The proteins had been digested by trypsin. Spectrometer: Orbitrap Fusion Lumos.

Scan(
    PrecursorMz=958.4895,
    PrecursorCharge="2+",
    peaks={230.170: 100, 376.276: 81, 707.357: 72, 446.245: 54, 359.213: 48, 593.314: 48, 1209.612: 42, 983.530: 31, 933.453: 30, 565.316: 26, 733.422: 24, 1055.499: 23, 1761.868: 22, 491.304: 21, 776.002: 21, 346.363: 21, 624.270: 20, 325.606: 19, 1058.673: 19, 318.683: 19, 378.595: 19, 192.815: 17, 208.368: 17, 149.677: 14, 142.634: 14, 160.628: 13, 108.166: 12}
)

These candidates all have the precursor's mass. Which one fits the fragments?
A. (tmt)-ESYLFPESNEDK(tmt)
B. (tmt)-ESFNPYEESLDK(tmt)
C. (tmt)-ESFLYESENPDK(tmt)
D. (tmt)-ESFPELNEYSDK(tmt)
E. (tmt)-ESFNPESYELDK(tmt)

Answer: E, (tmt)-ESFNPESYELDK(tmt). The b and y ion matches total 4 for A, 7 for B, 5 for C, 5 for D and 9 for E.

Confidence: high, 99%
Peaks accounted for: y1 376.276 | y2 491.304 | y6 983.530 | y8 1209.612 | b1 359.213 | b2 446.245 | b3 593.314 | b4 707.357 | b6 933.453 | a3 565.316 | cleaved tag 230.170